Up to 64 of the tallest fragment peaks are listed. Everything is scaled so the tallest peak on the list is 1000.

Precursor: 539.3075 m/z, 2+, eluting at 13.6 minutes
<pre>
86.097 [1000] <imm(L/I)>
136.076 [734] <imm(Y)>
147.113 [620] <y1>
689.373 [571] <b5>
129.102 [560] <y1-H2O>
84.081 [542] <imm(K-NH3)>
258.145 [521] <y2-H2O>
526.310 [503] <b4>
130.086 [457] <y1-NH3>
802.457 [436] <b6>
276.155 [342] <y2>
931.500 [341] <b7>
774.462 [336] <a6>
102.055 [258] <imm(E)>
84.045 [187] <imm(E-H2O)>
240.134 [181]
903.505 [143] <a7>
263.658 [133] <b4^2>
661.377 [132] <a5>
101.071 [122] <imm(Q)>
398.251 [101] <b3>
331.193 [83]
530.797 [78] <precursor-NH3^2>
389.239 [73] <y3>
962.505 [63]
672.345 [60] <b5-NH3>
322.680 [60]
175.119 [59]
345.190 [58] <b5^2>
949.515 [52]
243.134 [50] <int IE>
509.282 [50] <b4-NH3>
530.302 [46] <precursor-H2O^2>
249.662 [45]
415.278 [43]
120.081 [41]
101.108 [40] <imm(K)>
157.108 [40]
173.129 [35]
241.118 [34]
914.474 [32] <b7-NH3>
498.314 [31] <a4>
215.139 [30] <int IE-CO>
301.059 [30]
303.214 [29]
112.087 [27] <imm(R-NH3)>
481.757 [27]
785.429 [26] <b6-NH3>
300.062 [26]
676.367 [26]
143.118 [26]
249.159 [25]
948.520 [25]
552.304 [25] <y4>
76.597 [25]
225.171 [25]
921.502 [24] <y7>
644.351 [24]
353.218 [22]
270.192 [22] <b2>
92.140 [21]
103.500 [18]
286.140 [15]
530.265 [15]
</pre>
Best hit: RLQQYIEK - secure
Calculated monoisotopic mass: 1076.5978 Da | Error: +2.4 ppm | Matched intensity: 89% | Bond coverage: 7 of 7 | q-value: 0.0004 | Observed mass: 1076.600 Da

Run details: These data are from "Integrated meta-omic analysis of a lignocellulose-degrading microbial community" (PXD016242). Experimental condition: organism: SEM1b microbial consortium (Ruminiclostridium thermocellum, Coprothermobacter proteolyticus, Methanothermobacter thermautotrophicus and others); material: cells from culture; medium: spruce cellulose medium; time: 38 h. Peptides were produced with trypsin as the protease. These are HCD spectra acquired on Q Exactive.